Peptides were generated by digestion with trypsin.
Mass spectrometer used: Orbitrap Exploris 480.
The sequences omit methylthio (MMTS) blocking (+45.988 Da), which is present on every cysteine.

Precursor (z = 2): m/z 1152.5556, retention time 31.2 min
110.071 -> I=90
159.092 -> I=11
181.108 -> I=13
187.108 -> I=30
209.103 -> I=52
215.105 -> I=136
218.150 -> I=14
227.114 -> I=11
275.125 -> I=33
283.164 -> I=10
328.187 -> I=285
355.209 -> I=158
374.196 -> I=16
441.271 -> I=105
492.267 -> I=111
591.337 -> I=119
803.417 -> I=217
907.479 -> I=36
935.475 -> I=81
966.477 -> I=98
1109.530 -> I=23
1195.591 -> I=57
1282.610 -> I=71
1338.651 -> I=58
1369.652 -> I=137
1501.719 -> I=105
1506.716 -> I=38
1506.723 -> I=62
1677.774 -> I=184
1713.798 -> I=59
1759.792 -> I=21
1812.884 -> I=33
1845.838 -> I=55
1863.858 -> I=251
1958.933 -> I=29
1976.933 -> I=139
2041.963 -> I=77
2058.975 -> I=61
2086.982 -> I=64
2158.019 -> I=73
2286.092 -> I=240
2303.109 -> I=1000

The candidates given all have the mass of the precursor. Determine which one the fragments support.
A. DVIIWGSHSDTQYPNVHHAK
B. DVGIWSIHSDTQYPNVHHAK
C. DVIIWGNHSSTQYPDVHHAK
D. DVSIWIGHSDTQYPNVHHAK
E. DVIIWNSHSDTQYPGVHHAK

Option C: DVIIWGNHSSTQYPDVHHAK. b and y ions matched: 14 for A, 9 for B, 24 for C, 9 for D and 14 for E.

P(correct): 0.90
Identified fragments:
m/z 218.150: y2
m/z 355.209: y3
m/z 492.267: y4
m/z 591.337: y5
m/z 803.417: y7
m/z 966.477: y8
m/z 1195.591: y10
m/z 1282.610: y11
m/z 1369.652: y12
m/z 1506.716: y13
m/z 1677.774: y15
m/z 1863.858: y16
m/z 1976.933: y17
m/z 215.105: b2
m/z 328.187: b3
m/z 441.271: b4
m/z 935.475: b8
m/z 1109.530: b10
m/z 1338.651: b12
m/z 1501.719: b13
m/z 1713.798: b15
m/z 1812.884: b16
m/z 2086.982: b18
m/z 2158.019: b19
m/z 1845.838: y16-H2O
m/z 1958.933: y17-H2O
m/z 187.108: a2
m/z 907.479: a8
m/z 2058.975: a18
m/z 181.108: HA-CO internal
m/z 209.103: HA internal
m/z 275.125: HH internal
m/z 374.196: VHH internal
m/z 110.071: imm(H)
m/z 159.092: imm(W)